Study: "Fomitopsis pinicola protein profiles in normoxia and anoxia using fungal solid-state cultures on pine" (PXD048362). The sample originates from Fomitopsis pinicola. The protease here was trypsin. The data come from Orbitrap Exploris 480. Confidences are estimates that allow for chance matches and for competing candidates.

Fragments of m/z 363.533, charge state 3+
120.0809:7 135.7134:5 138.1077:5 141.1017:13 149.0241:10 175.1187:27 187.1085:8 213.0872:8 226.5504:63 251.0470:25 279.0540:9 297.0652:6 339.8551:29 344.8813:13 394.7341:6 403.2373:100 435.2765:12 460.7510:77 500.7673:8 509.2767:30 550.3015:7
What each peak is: 120.08 F immonium; 141.10 a2; 175.12 y1; 213.09 int(PD); 339.86 y8³⁺; 403.24 y6²⁺; 460.75 y7²⁺; 500.77 y8-NH3²⁺; 509.28 y8²⁺; 550.30 y4
Putative peptide: APDVRDFLR, probability 99%
Mods: none | Elemental formula: C48H77N15O14 | Theoretical neutral mass: 1087.5774 Da | Bonds covered: 5 of 8 | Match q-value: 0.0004 | Observed mass: 1087.577 Da